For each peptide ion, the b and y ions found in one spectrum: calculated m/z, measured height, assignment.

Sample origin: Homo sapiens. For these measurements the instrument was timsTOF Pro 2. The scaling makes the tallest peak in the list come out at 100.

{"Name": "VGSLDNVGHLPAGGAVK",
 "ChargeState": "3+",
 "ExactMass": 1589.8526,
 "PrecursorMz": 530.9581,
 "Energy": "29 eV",
 "peak_list": [[356.721,37,"y8++"],[425.251,24,"y9++"],[431.261,58,"y5"],[453.761,24,"y10++"],[502.298,67,"y6"],[586.283,44,"b6"],[599.351,57,"y7"],[617.831,100,"y13++"],[674.373,48,"y14++"],[712.435,10,"y8"],[746.399,53,"y16++"],[906.516,10,"y10"],[1005.584,36,"y11"]]}

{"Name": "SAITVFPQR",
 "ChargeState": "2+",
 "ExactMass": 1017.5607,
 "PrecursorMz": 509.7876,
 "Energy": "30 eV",
 "peak_list": [[303.178,69,"y2"],[400.230,88,"y3"],[472.277,18,"b5"],[547.299,90,"y4"],[646.367,23,"y5"],[747.415,100,"y6"],[860.499,10,"y7"]]}

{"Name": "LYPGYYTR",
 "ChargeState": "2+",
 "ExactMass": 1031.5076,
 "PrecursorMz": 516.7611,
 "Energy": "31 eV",
 "peak_list": [[439.230,15,"y3"],[602.293,29,"y4"],[659.315,80,"y5"],[756.367,100,"y6"],[757.356,22,"b6"],[919.431,8,"y7"]]}

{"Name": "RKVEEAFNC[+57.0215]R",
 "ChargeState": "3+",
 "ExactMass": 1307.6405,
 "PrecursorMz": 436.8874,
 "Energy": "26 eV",
 "peak_list": [[257.161,35,"b4++"],[321.682,18,"b5++"],[335.150,39,"y2"],[357.201,26,"b6++"],[384.272,27,"b3"],[430.735,39,"b7++"],[449.193,84,"y3"],[487.756,32,"b8++"],[513.314,22,"b4"],[596.261,100,"y4"],[642.357,74,"b5"],[667.298,97,"y5"],[713.394,16,"b6"],[796.341,17,"y6"],[925.383,14,"y7"],[1024.452,28,"y8"]]}

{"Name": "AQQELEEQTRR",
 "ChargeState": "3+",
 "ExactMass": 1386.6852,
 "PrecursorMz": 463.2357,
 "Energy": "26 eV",
 "peak_list": [[200.103,2,"b2"],[280.667,4,"y4++"],[328.162,4,"b3"],[331.220,3,"y2"],[345.188,22,"y5++"],[409.709,23,"y6++"],[432.268,5,"y3"],[457.204,4,"b4"],[466.251,48,"y7++"],[530.773,49,"y8++"],[560.326,5,"y4"],[570.288,3,"b5"],[594.802,100,"y9++"],[658.831,9,"y10++"],[689.369,2,"y5"],[818.411,2,"y6"],[828.373,1,"b7"],[931.496,5,"y7"],[1060.538,2,"y8"]]}

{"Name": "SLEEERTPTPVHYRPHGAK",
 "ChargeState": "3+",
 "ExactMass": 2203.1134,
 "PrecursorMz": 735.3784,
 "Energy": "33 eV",
 "peak_list": [[275.171,58,"y3"],[471.730,59,"b8++"],[483.257,59,"y8++"],[509.283,40,"y5"],[570.780,26,"b10++"],[581.317,100,"y10++"],[688.844,78,"b12++"],[744.352,14,"b6"],[828.448,13,"y7"],[965.482,26,"b16++"],[965.506,31,"y8"],[1002.506,70,"y17++"],[1043.500,13,"b9"],[1239.622,36,"b11"]]}

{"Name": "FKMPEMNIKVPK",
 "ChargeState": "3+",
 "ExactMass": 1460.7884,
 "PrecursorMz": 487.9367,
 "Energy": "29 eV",
 "peak_list": [[244.166,100,"y2"],[276.171,30,"b2"],[407.211,68,"b3"],[471.329,44,"y4"],[479.773,57,"y8++"],[528.299,67,"y9++"],[584.413,61,"y5"],[633.307,11,"b5"],[698.456,66,"y6"],[829.496,46,"y7"],[878.390,10,"b7"],[958.539,70,"y8"],[991.474,42,"b8"],[1055.592,25,"y9"]]}

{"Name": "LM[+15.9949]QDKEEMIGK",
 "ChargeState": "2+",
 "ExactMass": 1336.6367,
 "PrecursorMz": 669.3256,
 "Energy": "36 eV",
 "peak_list": [[261.127,18,"b2"],[317.218,39,"y3"],[504.212,100,"b4"],[577.301,84,"y5"],[632.307,45,"b5"],[706.344,70,"y6"],[761.350,59,"b6"],[834.439,80,"y7"],[890.392,52,"b7"],[949.466,77,"y8"],[1021.433,82,"b8"],[1077.525,52,"y9"]]}

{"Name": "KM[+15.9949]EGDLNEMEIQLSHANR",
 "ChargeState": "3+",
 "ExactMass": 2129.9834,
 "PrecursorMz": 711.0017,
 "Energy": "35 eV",
 "peak_list": [[289.162,20,"y2"],[360.199,25,"y3"],[402.681,19,"b7++"],[413.220,33,"y7++"],[462.202,51,"b4"],[467.203,9,"b8++"],[497.258,50,"y4"],[532.723,50,"b9++"],[534.283,52,"y9++"],[577.229,10,"b5"],[584.290,100,"y5"],[597.244,10,"b10++"],[599.803,26,"y10++"],[690.313,32,"b6"],[697.374,63,"y6"],[717.816,9,"b12++"],[804.356,44,"b7"],[825.433,48,"y7"],[863.912,70,"y15++"],[928.434,53,"y16++"],[933.398,21,"b8"],[938.517,34,"y8"],[1064.439,21,"b9"],[1067.559,10,"y9"],[1193.481,20,"b10"],[1327.642,30,"y11"],[1434.624,45,"b12"],[1441.685,9,"y12"]]}

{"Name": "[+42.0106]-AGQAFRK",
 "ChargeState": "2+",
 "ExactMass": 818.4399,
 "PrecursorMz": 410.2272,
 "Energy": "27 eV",
 "peak_list": [[299.135,10,"b3"],[303.214,3,"y2"],[370.172,5,"b4"],[450.282,46,"y3"],[517.241,2,"b5"],[521.319,100,"y4"],[649.378,22,"y5"],[673.342,1,"b6"],[706.399,34,"y6"]]}